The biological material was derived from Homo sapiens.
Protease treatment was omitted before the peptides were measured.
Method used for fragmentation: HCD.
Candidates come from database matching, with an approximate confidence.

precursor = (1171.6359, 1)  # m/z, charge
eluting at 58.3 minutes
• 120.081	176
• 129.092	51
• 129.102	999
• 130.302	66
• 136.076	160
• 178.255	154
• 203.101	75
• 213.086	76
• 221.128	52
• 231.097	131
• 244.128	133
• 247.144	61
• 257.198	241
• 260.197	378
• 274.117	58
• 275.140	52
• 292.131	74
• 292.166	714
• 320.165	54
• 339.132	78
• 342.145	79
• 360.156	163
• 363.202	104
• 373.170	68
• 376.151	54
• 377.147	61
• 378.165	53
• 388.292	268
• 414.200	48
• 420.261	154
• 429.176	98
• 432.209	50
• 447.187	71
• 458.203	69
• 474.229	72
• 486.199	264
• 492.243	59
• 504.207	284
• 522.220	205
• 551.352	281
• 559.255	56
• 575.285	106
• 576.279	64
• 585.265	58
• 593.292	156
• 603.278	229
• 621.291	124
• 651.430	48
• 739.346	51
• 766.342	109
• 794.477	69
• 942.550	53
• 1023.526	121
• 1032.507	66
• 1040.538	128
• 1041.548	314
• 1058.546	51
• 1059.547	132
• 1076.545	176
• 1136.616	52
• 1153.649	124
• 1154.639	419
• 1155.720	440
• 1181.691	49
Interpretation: ETFSGVYKKL (almost certain)
Explained intensity: 36%; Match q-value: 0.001; Source protein: Small ribosomal subunit protein eS7 (RPS7, P62081); Location: 171-180
Peak labels: 260.197: y2; 388.292: y3; 551.352: y4; 794.477: y7; 231.097: b2; 378.165: b3; 522.220: b5; 621.291: b6; 1040.538: b9; 504.207: b5-H2O; 603.278: b6-H2O; 766.342: b7-H2O; 1023.526: b9-NH3; 203.101: a2; 593.292: a6; 244.128: SGV internal; 274.117: FSG-H2O internal; 292.131: FSG internal; 420.261: YKK internal; 120.081: imm. F; 136.076: imm. Y